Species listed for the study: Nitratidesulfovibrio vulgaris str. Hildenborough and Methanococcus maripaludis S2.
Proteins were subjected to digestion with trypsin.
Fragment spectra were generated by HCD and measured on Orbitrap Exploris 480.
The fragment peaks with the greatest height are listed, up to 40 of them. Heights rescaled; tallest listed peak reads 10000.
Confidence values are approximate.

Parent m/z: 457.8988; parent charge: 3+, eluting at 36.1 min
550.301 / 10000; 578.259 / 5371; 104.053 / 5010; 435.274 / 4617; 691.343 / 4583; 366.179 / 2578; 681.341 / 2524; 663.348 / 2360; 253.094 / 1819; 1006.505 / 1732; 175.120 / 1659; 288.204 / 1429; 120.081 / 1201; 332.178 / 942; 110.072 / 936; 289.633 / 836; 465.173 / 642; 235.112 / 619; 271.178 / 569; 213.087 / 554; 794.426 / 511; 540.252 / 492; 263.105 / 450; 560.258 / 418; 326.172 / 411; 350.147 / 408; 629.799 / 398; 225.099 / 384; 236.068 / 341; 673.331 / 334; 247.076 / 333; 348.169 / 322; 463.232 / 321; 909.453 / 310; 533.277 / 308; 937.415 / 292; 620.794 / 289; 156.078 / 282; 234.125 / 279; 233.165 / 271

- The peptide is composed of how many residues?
  Its length is 11 residues.

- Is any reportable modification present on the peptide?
  No, none to report.

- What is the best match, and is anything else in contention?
  IDHPDIMDFIR [firm, 99%]

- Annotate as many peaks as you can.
  104.053 (imm(M)) | 110.072 (imm(H)) | 120.081 (imm(F)) | 175.120 (y1) | 213.087 (int(PD)) | 225.099 (int(DH-CO)) | 247.076 (int(MD)) | 253.094 (int(DH)) | 263.105 (int(DF)) | 271.178 (y2-NH3) | 288.204 (y2) | 289.633 (b5++) | 326.172 (int(PDI)) | 348.169 (b3-H2O) | 350.147 (int(DHP)) | 366.179 (b3) | 435.274 (y3) | 463.232 (b4) | 465.173 (int(DHPD)) | 533.277 (y4-NH3) | 550.301 (y4) | 578.259 (b5) | 620.794 (y10-H2O++) | 629.799 (y10++) | 663.348 (a6) | 673.331 (b6-H2O) | 681.341 (y5) | 691.343 (b6) | 794.426 (y6) | 909.453 (y7) | 937.415 (b8) | 1006.505 (y8)

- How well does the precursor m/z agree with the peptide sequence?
  Calculated m/z: 457.8957; error: +6.8 ppm.